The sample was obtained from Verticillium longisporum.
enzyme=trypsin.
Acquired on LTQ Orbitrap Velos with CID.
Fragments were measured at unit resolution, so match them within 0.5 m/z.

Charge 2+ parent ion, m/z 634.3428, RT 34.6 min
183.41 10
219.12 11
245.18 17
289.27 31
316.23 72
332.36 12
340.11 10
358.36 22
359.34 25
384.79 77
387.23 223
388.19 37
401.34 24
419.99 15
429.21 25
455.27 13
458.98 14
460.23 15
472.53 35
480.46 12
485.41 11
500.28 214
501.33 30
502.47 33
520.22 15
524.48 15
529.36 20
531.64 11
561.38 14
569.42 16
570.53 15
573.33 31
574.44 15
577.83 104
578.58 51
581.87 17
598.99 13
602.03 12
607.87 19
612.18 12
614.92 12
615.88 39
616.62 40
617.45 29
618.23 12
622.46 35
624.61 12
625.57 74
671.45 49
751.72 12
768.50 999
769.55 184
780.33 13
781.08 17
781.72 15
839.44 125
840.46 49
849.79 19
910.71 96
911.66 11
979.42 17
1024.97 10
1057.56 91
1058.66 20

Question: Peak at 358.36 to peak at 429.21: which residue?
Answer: The gap comes to 70.85. The residue that fits is alanine (A), residue mass 71.04.

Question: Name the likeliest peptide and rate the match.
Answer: IPFAAPPVGENR
Estimated probability: 99%

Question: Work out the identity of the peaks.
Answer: 289.27 (y2 +NR), 671.45 (y6), 768.50 (y7 +P), 384.79 (y7^2+), 839.44 (y8 +A), 910.71 (y9 +A), 1057.56 (y10 +F), 577.83 (y11^2+ +P), 358.36 (b3 +IPF), 429.21 (b4 +A), 500.28 (b5 +A), 472.53 (a5), 625.57 (p-H2O^2+), 501.33 (b5 13C), 769.55 (y7 13C), 840.46 (y8 13C), 911.66 (y9 13C), 1058.66 (y10 13C)